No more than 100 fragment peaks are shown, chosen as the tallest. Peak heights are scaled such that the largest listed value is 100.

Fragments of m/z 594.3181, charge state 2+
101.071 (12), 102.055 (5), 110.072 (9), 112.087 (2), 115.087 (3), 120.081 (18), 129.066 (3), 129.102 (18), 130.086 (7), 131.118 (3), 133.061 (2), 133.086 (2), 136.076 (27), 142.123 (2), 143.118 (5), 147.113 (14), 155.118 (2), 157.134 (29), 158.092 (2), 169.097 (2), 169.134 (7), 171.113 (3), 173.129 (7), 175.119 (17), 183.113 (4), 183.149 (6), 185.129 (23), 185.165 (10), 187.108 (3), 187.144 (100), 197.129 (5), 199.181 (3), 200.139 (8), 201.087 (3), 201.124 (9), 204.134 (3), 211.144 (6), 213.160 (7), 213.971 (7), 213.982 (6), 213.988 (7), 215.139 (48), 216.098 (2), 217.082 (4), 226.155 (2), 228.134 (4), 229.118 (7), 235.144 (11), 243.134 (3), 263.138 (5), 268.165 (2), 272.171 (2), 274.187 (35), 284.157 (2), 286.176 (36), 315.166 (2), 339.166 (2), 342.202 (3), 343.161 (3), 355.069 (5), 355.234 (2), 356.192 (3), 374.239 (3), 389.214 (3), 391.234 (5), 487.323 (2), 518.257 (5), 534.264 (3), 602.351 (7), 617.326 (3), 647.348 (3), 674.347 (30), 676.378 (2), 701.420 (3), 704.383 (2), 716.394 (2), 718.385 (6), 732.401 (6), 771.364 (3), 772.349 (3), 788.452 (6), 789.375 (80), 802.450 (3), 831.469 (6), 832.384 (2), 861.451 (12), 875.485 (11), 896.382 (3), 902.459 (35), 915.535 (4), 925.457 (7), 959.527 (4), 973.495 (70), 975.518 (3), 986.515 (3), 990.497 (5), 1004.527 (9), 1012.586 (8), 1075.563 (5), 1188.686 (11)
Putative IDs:
* TIALN(deam)GVEDVR (prob. 0.99)
Modifications: deamidation on N5 | Elemental formula: C50H86N14O19 | Calculated mass: 1186.6194 Da | Intensity explained: 57% | Protein match: Mitochondrial import inner membrane translocase subunit TIM50 (TIMM50, Q3ZCQ8) | Taxon: Homo sapiens | Measured neutral mass: 1186.622 Da | Order taken from the database: T1-I2
What each peak is: immonium E at 102.055, immonium R-17 at 112.087, int. IA-28 at 157.134, y1-17 at 158.092, y1 at 175.119, int. IA at 185.129, a2 at 187.144, b2-18 at 197.129, int. LN(deam)-28 at 201.124, b2 at 215.139, int. LN(deam) at 229.118, b3-18 at 268.165, y2 at 274.187, b3 at 286.176, y3 at 389.214, y4 at 518.257, y5 at 617.326, y6 at 674.347, y7-18 at 771.364, y7-17 at 772.349, y7 at 789.375, y8 at 902.459, y9 at 973.495

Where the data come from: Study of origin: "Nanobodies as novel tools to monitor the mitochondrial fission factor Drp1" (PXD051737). Sample source (organism): Homo sapiens. Recorded for this sample: strain: HEK293; material: cell lysate pull-down (bound fraction); extract: nanotrap immunoprecipitation. Digestion was done with trypsin. MS instrument: Q Exactive HF. Note that fragments of known charge are reported as if singly charged.